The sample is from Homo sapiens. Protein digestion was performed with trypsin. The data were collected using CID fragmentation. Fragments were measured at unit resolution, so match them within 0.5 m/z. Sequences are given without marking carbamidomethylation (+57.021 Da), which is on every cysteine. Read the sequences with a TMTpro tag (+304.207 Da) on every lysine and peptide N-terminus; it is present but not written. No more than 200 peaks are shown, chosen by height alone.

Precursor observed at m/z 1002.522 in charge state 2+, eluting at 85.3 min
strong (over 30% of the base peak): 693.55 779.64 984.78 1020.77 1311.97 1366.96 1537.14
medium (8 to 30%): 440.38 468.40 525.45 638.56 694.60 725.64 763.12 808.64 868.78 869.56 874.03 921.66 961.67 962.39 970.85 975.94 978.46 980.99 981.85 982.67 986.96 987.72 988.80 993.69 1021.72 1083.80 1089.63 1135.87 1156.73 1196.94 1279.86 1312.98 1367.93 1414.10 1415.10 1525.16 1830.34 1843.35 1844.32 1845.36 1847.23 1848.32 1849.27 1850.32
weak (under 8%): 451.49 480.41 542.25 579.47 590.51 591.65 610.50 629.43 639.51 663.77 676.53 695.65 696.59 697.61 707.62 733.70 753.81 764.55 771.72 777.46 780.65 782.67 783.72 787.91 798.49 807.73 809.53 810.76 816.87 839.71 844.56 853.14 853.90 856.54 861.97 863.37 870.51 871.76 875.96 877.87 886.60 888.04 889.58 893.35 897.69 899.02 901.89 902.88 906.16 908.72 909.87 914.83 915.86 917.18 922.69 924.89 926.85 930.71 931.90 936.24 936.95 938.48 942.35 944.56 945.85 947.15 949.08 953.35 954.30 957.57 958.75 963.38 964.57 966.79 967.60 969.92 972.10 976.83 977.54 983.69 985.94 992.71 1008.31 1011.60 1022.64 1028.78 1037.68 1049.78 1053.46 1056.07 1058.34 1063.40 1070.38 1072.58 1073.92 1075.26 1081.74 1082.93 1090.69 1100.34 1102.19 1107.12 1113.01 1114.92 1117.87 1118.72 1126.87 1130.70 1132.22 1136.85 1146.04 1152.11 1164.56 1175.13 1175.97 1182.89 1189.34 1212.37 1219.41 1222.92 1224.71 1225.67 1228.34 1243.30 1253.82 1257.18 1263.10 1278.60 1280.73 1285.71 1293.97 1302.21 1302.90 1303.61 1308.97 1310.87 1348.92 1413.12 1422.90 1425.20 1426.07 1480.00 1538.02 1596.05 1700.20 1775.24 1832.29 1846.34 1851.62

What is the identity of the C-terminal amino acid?
Arginine, written R.

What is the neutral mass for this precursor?
2003.029 Da = 2 × (m/z − 1.00728).

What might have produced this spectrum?
YGLSGSDVLDNVAYAR (99%)

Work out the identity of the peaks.
y6 693.55, b10 1311.97, b7 984.78, y9 1020.77, y15 1537.14, y13 1366.96, b6 869.56, y12 1279.86, b2 525.45, b1 468.40, b3 638.56, y8 921.66, b8 1083.80, prec-H2O^2 993.69, y10 1135.87, b4 725.64, y7 808.64, b9 1196.94, y9 iso1 1021.72, y6 iso1 694.60, a1 440.38, b12 1525.16, y13 iso1 1367.93, b15 1830.34, b10 iso1 1312.98, y14 1480.00, b11 1426.07, b13 1596.05, y4 480.41, y10 iso1 1136.85, b10-H2O 1293.97, y15 iso1 1538.02, y8 iso1 922.69, b5 782.67, b3 iso1 639.51, b5-H2O 764.55, b4-H2O 707.62, y12 iso1 1280.73, b6 iso1 870.51, b7 iso1 985.94, y5 579.47, y7 iso1 809.53, b7-H2O 966.79

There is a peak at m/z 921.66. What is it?
m/z 921.66 is identified as y8, representing the last 8 residues (LDNVAYAR), charge 1+.

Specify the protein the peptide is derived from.
DNA repair protein RAD51 homolog 1 (RAD51, Q06609), residues 178 to 193.

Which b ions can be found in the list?
b1, b2, b3, b4, b5, b6, b7, b8, b9, b10, b11, b12, b13 and b15.

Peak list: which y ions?
y4, y5, y6, y7, y8, y9, y10, y12, y13, y14 and y15.